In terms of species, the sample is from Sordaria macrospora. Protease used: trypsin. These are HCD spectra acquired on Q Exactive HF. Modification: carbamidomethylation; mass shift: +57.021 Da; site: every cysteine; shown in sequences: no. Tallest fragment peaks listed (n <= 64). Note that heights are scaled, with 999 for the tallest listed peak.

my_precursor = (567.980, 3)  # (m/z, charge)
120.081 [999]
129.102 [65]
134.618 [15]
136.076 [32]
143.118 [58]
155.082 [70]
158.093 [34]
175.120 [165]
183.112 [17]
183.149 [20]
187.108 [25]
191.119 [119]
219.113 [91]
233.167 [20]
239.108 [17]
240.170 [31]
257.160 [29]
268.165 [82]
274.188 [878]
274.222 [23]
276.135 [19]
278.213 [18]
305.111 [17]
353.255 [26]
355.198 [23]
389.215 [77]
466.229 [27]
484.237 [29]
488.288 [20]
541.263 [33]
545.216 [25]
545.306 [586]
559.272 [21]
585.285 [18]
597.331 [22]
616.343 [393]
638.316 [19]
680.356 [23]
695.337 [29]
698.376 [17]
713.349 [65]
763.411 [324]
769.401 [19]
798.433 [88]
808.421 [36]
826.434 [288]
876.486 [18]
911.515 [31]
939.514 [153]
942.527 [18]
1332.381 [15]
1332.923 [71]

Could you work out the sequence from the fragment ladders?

Neutral mass 1700.918 Da (precursor m/z 567.980, 3+).

y series, C-terminal residue first, counted from water plus a proton (19.018):
y1 175.120: +156.102 = R
y2 274.188: +99.068 = V
y3 389.215: +115.027 = D
y4 488.288: +99.073 = V
y5 545.306: +57.018 = G
y6 616.343: +71.037 = A
y7 763.411: +147.068 = F
y8 876.486: +113.075 = L/I
Difference between MH+ and the last y ion: 825.44 = residues not identified by this step

Stepping through the b ions from the N-terminus, beginning from a proton (1.007):
b ion 268.165: +267.158 = residues not identified by this step
b ion 597.331: +329.166 = residues not identified by this step
b ion 698.376: +101.045 = T
b ion 769.401: +71.025 = A
b ion 826.434: +57.033 = G
b ion 939.514: +113.080 = L/I

What the steps support is <gap 267.158><gap 329.166>TAGLFAGVDVR; they leave the rest open. Any L could be I.

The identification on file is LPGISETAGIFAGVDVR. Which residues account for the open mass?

Gap 267.158 -> LPG (267.158)
Gap 329.166 -> ISE (329.159)
Peptide mass: 1700.910 Da (calculated).

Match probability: 0.99
Ions assigned: {"175.120": "y1", "274.188": "y2", "389.215": "y3", "488.288": "y4", "545.306": "y5", "616.343": "y6", "763.411": "y7", "876.486": "y8", "268.165": "b3", "597.331": "b6", "698.376": "b7", "769.401": "b8", "826.434": "b9", "939.514": "b10", "158.093": "y1-NH3", "257.160": "y2-NH3", "680.356": "b7-H2O", "808.421": "b9-H2O", "183.149": "a2", "240.170": "a3", "798.433": "a9", "155.082": "int. PG", "191.119": "int. FA-CO", "219.113": "int. FA", "276.135": "int. FAG", "355.198": "int. PGIS", "585.285": "int. PGISET", "120.081": "F immonium"}